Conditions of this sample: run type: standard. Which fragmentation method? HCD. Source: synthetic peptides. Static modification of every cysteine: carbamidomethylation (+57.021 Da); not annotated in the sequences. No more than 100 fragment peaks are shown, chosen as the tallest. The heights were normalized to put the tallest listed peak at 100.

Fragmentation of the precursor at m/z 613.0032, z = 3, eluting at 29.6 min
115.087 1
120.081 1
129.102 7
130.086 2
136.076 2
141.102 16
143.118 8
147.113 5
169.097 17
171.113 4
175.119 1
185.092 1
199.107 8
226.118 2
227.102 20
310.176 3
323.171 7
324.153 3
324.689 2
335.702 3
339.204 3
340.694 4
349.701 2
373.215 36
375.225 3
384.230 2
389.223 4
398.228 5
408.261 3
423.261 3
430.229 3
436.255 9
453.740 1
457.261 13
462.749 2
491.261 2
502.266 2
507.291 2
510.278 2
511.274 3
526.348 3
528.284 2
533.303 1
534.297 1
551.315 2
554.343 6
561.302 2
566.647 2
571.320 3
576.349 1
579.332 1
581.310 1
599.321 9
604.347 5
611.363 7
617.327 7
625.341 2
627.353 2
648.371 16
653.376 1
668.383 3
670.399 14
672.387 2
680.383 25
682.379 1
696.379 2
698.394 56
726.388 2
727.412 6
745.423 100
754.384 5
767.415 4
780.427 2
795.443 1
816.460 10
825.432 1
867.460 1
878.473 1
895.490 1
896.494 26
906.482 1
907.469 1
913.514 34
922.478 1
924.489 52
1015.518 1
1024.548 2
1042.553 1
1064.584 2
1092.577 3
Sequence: AVARGVGSPEPAPPQLYK - 0.99
Modifications: none | Error: -0.9 ppm | Intensity explained: 88% | Measured neutral mass: 1835.988 Da
Peak annotations: 129.102 = y1-H2O; 130.086 = y1-NH3; 136.076 = immonium Y; 141.102 = PA-CO internal; 143.118 = a2; 147.113 = y1; 169.097 = PA internal; 171.113 = b2; 185.092 = SP internal; 199.107 = PE-CO internal; 226.118 = PQ internal; 227.102 = PE internal; 310.176 = y2; 323.171 = PPQ internal; 324.153 = PEP internal; 324.689 = y5++; 339.204 = PQL internal; 340.694 = b8-H2O++; 349.701 = b8++; 373.215 = y6++; 389.223 = b9-H2O++; 398.228 = b9++; 423.261 = y3; 436.255 = PPQL internal; 453.740 = b10-H2O++; 457.261 = y8++; 462.749 = b10++; 491.261 = PAPPQ internal; 502.266 = b11-H2O++; 511.274 = b11++; 526.348 = a6; 534.297 = y4-NH3; 551.315 = y4; 554.343 = b6; 561.302 = y10-H2O++; 599.321 = PPQLY internal; 604.347 = PAPPQL internal; 611.363 = b7; 648.371 = y5; 670.399 = a8; 680.383 = b8-H2O; 698.394 = b8; 745.423 = y6; 795.443 = b9; 816.460 = y7; 825.432 = y16-NH3++; 896.494 = y8-NH3; 906.482 = b10-H2O; 907.469 = b10-NH3; 913.514 = y8; 924.489 = b10; 1024.548 = y9-H2O; 1042.553 = y9; 1064.584 = a12; 1092.577 = b12